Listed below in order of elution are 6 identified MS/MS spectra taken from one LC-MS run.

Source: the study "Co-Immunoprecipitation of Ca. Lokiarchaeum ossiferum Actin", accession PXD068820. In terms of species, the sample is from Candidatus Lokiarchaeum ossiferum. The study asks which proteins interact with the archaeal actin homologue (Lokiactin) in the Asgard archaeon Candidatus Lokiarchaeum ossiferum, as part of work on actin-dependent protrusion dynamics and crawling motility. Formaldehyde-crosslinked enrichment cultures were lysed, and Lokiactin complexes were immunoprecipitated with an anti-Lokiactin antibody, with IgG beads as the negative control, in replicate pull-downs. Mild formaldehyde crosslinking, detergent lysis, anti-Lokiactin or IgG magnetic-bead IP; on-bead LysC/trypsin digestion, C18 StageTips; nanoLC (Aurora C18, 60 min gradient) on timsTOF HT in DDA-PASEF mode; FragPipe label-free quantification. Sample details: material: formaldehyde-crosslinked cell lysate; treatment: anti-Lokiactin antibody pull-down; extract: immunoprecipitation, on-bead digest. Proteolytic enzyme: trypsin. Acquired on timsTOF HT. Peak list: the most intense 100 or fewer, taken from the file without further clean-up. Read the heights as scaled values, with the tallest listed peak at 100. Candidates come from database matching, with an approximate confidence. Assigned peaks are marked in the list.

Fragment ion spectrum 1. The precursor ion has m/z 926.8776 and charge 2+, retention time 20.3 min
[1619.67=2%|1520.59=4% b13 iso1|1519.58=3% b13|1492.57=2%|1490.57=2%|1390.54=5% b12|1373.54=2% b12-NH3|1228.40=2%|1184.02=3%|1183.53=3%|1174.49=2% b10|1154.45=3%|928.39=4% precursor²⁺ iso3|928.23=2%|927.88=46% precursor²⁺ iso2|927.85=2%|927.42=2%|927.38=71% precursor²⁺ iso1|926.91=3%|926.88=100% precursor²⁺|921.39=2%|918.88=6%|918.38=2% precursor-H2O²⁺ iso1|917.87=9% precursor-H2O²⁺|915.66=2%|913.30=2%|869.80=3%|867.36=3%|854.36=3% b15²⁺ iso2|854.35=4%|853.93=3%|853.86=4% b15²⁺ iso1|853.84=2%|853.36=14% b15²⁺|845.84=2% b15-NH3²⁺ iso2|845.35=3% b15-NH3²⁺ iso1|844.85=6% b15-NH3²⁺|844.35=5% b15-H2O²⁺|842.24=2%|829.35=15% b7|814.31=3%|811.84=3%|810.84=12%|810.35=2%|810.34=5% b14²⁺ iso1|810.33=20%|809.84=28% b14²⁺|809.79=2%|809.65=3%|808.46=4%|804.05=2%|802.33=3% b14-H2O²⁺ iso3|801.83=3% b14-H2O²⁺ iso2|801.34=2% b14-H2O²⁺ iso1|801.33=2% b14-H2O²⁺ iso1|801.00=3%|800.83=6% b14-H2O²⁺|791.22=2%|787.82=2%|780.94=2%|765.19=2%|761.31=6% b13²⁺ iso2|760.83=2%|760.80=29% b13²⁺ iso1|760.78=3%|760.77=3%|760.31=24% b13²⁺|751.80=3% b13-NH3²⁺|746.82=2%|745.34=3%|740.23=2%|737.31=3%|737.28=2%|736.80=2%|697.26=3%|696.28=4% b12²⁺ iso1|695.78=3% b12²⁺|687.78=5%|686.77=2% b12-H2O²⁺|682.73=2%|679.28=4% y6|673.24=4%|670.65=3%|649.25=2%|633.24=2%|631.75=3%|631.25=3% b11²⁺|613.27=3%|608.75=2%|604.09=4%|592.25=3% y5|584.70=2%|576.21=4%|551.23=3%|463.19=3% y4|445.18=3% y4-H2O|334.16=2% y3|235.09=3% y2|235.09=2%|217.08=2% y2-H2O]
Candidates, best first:
1. KPSEEEETEDSEEVSE | fairly high, 90%
Modified residues: none
Precursor error: +1.3 ppm
Order taken from the database: K1-E7, T8-D10

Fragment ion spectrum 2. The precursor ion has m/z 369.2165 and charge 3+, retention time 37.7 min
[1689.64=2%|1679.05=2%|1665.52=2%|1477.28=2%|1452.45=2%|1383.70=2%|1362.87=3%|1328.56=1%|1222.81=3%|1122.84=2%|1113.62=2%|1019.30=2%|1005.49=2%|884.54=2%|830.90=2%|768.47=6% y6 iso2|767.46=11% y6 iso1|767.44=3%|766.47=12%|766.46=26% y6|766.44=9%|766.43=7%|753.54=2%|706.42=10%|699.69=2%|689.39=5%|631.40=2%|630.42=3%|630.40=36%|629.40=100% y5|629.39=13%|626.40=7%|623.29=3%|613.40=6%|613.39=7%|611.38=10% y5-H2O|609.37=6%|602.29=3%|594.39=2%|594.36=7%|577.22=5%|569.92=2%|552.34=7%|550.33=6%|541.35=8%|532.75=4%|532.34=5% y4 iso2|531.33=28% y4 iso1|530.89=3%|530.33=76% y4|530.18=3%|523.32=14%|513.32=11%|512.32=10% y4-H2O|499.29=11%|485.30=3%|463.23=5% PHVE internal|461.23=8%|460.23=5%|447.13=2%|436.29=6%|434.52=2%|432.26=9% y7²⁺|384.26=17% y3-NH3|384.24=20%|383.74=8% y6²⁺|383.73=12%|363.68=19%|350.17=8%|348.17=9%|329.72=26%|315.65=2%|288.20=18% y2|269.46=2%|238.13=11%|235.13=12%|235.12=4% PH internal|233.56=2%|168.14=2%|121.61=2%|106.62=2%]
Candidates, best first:
1. EIPHVEIIR | high, 99%
Modified residues: none
Precursor error: -1.3 ppm
Order taken from the database: E1-I2, E6-I7, I8-R9

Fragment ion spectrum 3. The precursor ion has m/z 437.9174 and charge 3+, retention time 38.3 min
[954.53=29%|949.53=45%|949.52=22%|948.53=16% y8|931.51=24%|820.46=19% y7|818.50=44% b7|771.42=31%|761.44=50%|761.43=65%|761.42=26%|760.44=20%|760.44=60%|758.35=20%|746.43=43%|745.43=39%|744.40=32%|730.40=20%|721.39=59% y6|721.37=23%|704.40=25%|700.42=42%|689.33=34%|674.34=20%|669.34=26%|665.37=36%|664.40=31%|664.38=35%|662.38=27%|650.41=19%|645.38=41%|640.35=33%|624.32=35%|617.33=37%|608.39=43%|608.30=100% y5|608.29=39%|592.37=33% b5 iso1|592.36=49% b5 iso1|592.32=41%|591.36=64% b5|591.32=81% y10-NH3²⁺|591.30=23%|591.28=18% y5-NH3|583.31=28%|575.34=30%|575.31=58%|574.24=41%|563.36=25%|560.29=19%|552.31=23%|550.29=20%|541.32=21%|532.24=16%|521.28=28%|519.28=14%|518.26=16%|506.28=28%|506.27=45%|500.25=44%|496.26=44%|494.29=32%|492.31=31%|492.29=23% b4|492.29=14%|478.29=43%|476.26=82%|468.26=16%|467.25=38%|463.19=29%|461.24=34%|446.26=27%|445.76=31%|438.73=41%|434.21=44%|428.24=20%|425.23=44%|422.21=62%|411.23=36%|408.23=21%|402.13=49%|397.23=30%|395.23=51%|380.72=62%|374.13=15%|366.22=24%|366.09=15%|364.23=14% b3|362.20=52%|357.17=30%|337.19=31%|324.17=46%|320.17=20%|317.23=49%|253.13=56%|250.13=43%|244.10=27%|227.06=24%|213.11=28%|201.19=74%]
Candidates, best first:
1. IIHQVLNEFAK | fairly high, 90%
Modified residues: none
Precursor error: -3.3 ppm
Order taken from the database: I1-H3, E8-K11

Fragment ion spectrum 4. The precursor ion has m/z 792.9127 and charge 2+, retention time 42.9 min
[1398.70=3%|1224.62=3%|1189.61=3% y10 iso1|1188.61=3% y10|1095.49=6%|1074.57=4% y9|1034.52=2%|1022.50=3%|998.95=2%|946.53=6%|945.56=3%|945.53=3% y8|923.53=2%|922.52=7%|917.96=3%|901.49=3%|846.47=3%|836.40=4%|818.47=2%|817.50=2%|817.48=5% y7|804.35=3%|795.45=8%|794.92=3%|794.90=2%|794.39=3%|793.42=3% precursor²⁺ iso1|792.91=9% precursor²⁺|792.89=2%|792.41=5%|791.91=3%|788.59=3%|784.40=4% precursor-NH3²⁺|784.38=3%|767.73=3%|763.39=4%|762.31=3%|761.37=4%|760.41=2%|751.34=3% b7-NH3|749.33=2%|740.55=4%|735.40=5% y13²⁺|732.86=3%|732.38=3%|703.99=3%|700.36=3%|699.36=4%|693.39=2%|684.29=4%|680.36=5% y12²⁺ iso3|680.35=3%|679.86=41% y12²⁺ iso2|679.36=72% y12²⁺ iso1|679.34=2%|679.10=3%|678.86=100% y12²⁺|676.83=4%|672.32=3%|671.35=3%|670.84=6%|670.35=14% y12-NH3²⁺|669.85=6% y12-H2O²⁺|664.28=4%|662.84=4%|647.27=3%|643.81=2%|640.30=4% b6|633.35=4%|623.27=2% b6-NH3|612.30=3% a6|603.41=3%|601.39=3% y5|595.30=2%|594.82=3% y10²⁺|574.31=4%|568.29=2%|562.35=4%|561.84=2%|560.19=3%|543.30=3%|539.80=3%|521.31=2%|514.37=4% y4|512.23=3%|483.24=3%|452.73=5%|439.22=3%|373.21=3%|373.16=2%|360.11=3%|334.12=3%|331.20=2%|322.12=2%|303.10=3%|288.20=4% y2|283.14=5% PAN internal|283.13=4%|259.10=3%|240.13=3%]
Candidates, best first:
1. DLPANEQSESLILR | high, 99%
Modified residues: none
Precursor error: -2.9 ppm
Order taken from the database: P3-A4, S8-E9, L13-R14

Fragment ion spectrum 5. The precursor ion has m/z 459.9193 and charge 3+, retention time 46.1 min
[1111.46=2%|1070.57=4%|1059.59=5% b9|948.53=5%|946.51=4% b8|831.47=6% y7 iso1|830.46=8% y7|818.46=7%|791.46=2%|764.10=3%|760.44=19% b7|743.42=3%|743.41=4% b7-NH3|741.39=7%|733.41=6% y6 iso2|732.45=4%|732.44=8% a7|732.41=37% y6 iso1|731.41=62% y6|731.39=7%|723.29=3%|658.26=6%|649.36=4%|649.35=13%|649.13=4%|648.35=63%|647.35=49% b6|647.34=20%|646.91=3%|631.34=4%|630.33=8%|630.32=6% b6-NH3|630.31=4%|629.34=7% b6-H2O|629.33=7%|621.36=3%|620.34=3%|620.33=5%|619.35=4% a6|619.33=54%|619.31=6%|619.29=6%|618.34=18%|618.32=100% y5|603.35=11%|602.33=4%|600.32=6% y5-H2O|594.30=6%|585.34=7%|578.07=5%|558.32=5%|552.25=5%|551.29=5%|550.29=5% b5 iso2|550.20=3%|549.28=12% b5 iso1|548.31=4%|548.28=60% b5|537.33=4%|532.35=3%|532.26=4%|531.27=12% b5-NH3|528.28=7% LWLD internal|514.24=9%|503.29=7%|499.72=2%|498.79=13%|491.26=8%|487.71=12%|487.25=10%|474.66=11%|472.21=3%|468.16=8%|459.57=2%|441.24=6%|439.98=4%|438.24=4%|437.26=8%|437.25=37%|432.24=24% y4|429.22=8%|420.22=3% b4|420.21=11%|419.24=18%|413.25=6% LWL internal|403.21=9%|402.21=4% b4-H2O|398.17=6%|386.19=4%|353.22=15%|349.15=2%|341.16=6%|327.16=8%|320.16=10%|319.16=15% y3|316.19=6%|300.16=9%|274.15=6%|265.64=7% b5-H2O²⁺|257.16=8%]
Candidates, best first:
1. KGFSQVLWLDGK | high, 99%
Modified residues: none
Precursor error: -6.6 ppm
Order taken from the database: K1-S4, D10-K12

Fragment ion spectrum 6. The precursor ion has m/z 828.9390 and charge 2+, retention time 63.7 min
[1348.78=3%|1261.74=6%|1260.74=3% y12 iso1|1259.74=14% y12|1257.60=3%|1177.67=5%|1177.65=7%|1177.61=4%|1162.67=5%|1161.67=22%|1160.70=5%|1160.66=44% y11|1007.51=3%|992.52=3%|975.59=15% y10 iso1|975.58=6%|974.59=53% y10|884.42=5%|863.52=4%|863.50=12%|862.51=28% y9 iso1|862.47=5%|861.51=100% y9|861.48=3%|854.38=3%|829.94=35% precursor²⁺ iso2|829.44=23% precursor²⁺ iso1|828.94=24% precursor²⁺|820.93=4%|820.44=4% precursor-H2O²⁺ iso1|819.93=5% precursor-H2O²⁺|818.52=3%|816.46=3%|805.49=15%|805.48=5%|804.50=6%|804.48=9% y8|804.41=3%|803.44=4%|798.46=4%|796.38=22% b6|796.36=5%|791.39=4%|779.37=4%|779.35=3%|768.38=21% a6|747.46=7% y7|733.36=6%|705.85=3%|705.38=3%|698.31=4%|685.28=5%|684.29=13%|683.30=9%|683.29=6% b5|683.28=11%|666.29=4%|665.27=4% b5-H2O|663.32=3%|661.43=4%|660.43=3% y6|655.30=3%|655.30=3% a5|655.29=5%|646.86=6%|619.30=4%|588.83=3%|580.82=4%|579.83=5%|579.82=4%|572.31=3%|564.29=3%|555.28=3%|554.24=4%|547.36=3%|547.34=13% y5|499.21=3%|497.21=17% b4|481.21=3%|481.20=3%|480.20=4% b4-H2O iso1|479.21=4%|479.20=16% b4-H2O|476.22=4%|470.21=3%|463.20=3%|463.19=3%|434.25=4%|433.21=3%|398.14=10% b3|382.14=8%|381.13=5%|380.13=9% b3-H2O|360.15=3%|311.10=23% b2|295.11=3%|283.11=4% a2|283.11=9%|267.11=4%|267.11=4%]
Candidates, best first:
1. M(+15.99)YSVWIGGSILSSLK | high, 99%
Modified residues: oxidation on M1
Precursor error: +2.5 ppm
Order taken from the database: M1-Y2, L11-K15